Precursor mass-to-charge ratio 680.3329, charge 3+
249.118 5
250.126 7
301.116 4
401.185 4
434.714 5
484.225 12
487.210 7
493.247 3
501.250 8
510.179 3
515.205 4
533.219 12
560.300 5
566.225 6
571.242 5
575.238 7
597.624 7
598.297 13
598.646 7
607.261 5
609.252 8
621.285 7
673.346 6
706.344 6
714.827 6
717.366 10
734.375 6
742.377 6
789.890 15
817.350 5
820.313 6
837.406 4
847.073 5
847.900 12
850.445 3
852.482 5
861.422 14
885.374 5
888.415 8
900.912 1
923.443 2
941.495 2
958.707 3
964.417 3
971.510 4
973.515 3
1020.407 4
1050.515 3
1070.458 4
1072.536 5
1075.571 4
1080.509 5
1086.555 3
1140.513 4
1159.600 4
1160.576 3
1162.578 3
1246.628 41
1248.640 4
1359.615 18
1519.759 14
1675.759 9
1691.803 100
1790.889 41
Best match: TFVN[+0.9840]GSSVSSPIQLHHGDR - 0.80
Neutral mass: 2037.977 Da
Ions assigned: 1691.803 is y16; 1790.889 is y17; 1246.628 is y11; 1519.759 is y14; 484.225 is y4; 621.285 is y5; 734.375 is y6; 673.346 is y12^2; 607.261 is b6; 1159.600 is y10; 837.406 is y16-H2O^2

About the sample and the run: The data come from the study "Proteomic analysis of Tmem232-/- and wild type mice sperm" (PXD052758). The sample under study is from Mus musculus. Recorded for this sample: material: sperm from caudal epididymis; time: 8 weeks old; multiplexed genotypes: Tmem232 knockout and wild type. Protease used: trypsin. Mass spectrometer: timsTOF Pro. Peaks come from MaxQuant's processed lists, in which most multiply charged fragments are given as 1+.